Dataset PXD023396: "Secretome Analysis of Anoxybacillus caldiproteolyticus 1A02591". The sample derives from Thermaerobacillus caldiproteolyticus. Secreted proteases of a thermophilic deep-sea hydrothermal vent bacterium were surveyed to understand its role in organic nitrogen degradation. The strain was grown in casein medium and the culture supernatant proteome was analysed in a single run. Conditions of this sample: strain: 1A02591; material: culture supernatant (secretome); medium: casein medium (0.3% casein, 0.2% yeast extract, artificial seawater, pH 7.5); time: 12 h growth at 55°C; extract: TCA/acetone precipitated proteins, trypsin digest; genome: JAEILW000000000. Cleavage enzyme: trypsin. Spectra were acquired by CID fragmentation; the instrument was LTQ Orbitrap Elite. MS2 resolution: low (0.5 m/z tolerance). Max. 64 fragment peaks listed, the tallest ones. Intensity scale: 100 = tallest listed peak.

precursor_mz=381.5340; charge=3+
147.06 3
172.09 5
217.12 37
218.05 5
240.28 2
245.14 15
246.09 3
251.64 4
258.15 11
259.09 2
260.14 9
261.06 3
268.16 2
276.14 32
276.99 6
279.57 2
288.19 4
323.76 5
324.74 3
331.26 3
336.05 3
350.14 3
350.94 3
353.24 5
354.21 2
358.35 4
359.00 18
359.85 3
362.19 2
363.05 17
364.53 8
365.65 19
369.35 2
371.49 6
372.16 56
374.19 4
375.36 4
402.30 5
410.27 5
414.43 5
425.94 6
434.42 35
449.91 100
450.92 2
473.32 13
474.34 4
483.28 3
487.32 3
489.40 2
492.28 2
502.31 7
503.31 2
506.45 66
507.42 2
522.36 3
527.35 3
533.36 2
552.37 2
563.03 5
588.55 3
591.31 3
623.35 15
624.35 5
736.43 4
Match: MIAVHVTDEK
Reliability: high, 99%
Lower-ranked matches: none found
Molecular formula: C49H83N13O16S
Precursor error: +0.0 ppm
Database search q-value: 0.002
Residues the ladder does not order: A3-H5, T7-D8
Peaks accounted for: y8(2+) 449.91, y9(2+) 506.45, a2 217.12, b8(2+) 434.42, y2 276.14, b2 245.14, y2-18 258.15, a3 288.19, y5 591.31, y1 147.06, b5 552.37, y4 492.28